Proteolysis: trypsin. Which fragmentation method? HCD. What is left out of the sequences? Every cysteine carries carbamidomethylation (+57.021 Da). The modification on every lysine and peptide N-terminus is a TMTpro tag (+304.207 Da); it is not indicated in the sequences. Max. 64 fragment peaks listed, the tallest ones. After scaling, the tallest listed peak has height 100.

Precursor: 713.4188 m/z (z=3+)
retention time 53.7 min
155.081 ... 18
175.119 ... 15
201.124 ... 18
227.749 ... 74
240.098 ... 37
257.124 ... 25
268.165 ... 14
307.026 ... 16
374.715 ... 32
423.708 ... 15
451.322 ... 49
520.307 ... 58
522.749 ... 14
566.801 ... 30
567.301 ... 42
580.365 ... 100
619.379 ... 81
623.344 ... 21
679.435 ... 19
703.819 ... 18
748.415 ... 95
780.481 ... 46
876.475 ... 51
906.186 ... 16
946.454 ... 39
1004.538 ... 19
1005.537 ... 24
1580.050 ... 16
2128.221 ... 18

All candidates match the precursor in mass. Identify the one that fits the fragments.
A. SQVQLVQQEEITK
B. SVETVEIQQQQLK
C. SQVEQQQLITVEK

SQVEQQQLITVEK, choice C. Ion types: b and y; matched: 3 for A, 1 for B and 9 for C.

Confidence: near certain, 99%
Peaks accounted for: 201.124: TV internal, 257.124: QQ internal, 451.322: y1, 520.307: b2, 580.365: y2, 619.379: b3, 679.435: y3, 748.415: b4, 780.481: y4, 876.475: b5, 1004.538: b6